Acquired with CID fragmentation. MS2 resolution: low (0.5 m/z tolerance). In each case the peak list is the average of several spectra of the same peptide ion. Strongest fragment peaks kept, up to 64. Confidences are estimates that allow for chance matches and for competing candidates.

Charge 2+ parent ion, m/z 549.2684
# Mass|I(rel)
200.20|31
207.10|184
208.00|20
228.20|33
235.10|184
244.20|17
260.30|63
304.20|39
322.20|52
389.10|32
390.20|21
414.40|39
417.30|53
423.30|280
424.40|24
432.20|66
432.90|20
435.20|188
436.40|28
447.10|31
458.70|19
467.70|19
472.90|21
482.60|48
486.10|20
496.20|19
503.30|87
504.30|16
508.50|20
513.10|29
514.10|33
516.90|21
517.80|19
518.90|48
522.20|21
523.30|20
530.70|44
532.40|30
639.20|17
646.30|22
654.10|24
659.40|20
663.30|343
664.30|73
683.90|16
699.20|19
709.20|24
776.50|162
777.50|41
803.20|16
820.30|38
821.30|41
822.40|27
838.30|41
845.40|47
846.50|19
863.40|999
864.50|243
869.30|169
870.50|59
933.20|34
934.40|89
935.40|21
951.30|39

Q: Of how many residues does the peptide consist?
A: Its length is 9 residues.

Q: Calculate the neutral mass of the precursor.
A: 1096.522 Da, the result of (m/z minus 1.00728) times 2.

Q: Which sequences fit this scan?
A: YASLC(cam)NELK
Est. probability: 0.99

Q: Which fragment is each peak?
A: 207.10 = a2 | 235.10 = b2 | 260.30 = y2 | 304.20 = b3-H2O | 322.20 = b3 | 417.30 = b4-H2O | 423.30 = y7-H2O++ | 432.20 = y7++ | 435.20 = b4 | 436.40 = b4 iso1 | 503.30 = y4 | 504.30 = y4 iso1 | 646.30 = y5-NH3 | 663.30 = y5 | 664.30 = y5 iso1 | 709.20 = b6 | 776.50 = y6 | 777.50 = y6 iso1 | 820.30 = b7-H2O | 821.30 = b7-NH3 | 822.40 = b7-NH3 iso1 | 838.30 = b7 | 845.40 = y7-H2O | 846.50 = y7-H2O iso1 | 863.40 = y7 | 864.50 = y7 iso1 | 934.40 = y8 or b8-NH3

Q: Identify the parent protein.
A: Acetyl-CoA carboxylase (cut6, P78820), residues 2091 to 2099.

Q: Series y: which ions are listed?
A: y2, y4, y5, y6 and y7.

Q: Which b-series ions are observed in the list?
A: b2, b3, b4, b6 and b7.

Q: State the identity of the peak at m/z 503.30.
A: The peak at m/z 503.30 comes from y4, that is, the last 4 residues (NELK), charge 1+.